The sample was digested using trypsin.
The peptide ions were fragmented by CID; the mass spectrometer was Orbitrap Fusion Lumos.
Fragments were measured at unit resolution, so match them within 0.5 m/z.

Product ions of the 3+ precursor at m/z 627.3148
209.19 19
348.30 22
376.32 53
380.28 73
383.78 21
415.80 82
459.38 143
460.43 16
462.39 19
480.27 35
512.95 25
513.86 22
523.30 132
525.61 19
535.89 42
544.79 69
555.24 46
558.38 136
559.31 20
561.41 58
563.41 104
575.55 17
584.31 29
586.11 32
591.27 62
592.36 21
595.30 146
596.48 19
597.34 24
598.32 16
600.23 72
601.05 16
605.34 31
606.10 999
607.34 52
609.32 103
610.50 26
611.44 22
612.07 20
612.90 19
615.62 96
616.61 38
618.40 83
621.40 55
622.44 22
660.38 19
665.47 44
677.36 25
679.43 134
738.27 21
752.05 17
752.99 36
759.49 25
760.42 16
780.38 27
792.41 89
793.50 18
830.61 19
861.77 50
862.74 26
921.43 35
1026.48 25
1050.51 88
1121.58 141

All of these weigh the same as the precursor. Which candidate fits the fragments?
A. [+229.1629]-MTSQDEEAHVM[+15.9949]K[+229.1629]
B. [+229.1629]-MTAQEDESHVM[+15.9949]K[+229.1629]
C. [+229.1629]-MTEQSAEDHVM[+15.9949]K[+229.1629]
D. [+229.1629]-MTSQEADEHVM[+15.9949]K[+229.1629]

Candidate A, [+229.1629]-MTSQDEEAHVM[+15.9949]K[+229.1629].

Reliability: 99%
Assignments: 376.32: y1; 380.28: y4++; 415.80: y5++; 480.27: y6++; 523.30: y2; 544.79: y7++; 561.41: b8++; 677.36: b4; 679.43: b10++; 752.99: b11++; 759.49: y4; 792.41: b5; 793.50: b5 M+1; 921.43: b6; 1050.51: b7; 1121.58: b8